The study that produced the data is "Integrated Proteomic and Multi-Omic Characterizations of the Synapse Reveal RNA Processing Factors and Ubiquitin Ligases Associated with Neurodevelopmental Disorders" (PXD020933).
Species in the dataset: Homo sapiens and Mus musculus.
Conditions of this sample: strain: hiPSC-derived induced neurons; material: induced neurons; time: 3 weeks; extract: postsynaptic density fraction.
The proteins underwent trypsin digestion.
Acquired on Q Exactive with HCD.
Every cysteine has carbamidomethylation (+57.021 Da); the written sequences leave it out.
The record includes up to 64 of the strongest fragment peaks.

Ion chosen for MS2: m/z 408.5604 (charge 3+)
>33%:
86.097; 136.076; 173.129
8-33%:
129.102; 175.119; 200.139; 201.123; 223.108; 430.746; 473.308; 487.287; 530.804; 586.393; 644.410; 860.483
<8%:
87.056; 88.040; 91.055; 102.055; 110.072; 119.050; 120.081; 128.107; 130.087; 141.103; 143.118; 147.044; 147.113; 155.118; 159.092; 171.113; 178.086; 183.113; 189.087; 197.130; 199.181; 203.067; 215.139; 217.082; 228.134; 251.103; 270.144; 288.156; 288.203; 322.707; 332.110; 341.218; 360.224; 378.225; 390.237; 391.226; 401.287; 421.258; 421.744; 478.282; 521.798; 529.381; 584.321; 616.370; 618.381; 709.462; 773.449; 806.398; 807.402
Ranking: {"YSLSEDKLIR": 0.99}
Molecular formula: C54H90N14O18 | Monoisotopic mass: 1222.6558 Da | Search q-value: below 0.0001 | Observed mass: 1222.659 Da
Marked peaks: 86.097: imm L/I, 88.040: imm D, 102.055: imm E, 136.076: imm Y, 173.129: internal SL-CO, 175.119: y1, 183.113: internal SL-H2O, 189.087: internal SE-CO, 201.123: internal SL, 217.082: internal SE, 223.108: a2, 251.103: b2, 270.144: internal SLS-H2O, 288.156: internal SLS, 288.203: y2, 322.707: y5++, 332.110: internal SED, 378.225: y6-H2O++, 401.287: y3, 421.744: y7-H2O++, 430.746: y7++, 478.282: y8-H2O++, 487.287: y8++, 521.798: y9-H2O++, 529.381: y4, 530.804: y9++, 644.410: y5, 773.449: y6, 860.483: y7
Likely co-fragmented peptide: NIILGGVK (2+, m/z 407.26): 147.113: y1, 228.134: b2, 341.218: b3, 360.224: y4, 473.308: y5, 586.393: y6